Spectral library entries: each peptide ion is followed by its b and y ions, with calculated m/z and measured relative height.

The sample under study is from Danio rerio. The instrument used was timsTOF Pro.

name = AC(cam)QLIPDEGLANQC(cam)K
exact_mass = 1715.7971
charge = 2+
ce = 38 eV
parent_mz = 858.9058
ProductMz  height  annotation
232.075  462  b(2)
360.134  594  b(3)
435.202  226  y(3)
473.218  783  b(4)
586.302  1000  b(5)
620.282  245  y(5)
683.354  217  b(6)
733.366  274  y(6)
790.388  425  y(7)
919.430  358  y(8)
1034.457  302  y(9)
1131.510  547  y(10)
1244.594  179  y(11)
1357.678  94  y(12)
END

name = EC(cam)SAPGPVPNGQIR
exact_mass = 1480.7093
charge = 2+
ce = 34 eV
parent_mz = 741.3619
ProductMz  height  annotation
288.203  667  y(2)
290.081  147  b(2)
377.113  930  b(3)
416.262  357  y(3)
448.150  527  b(4)
473.283  604  y(4)
587.326  186  y(5)
602.224  93  b(6)
684.379  721  y(6)
783.447  194  y(7)
798.345  411  b(8)
880.500  318  y(8)
937.521  434  y(9)
1034.574  1000  y(10)
1105.611  225  y(11)
1192.643  78  y(12)
1194.521  85  b(12)
END

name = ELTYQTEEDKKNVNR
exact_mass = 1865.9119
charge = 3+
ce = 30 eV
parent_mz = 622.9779
ProductMz  height  annotation
243.134  138  b(2)
289.162  36  y(2)
315.688  250  y(5)^2
344.182  36  b(3)
379.735  272  y(6)^2
388.230  69  y(3)
437.249  203  y(7)^2
501.770  572  y(8)^2
502.273  409  y(4)
507.245  149  b(4)
566.291  286  y(9)^2
616.815  1000  y(10)^2
630.368  362  y(5)
635.304  185  b(5)
680.844  489  y(11)^2
740.352  116  b(12)^2
758.463  138  y(6)
762.376  551  y(12)^2
812.900  279  y(13)^2
846.907  43  b(14)^2
865.394  40  b(7)
869.442  257  y(14)^2
873.490  152  y(7)
1002.533  185  y(8)
1131.575  33  y(9)
1232.623  163  y(10)
1360.682  69  y(11)
END

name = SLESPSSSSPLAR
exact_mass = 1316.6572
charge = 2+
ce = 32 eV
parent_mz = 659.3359
ProductMz  height  annotation
330.166  563  b(3)
417.198  964  b(4)
456.293  373  y(4)
514.251  473  b(5)
543.325  464  y(5)
601.283  136  b(6)
630.357  91  y(6)
688.315  200  b(7)
717.389  191  y(7)
775.347  291  b(8)
804.421  609  y(8)
862.379  354  b(9)
901.474  1000  y(9)
988.506  609  y(10)
1117.548  91  y(11)
END

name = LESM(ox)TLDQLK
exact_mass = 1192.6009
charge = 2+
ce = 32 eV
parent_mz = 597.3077
ProductMz  height  annotation
243.134  303  b(2)
260.197  287  y(2)
330.166  312  b(3)
388.255  168  y(3)
477.201  234  b(4)
503.282  373  y(4)
578.249  98  b(5)
616.366  234  y(5)
691.333  61  b(6)
717.414  1000  y(6)
806.360  143  b(7)
864.450  250  y(7)
934.419  45  b(8)
951.482  361  y(8)
1047.503  90  b(9)
1080.524  45  y(9)
END

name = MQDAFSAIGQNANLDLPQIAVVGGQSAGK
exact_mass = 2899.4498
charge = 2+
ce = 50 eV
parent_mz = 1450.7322
ProductMz  height  annotation
275.171  667  y(3)
362.203  912  y(4)
547.283  562  y(6)
593.239  368  b(5)
604.305  667  y(7)
680.271  526  b(6)
703.373  579  y(8)
751.308  562  b(7)
802.442  438  y(9)
864.392  333  b(8)
873.479  1000  y(10)
921.413  667  b(9)
1049.472  719  b(10)
1163.515  351  b(11)
1211.674  438  y(13)
END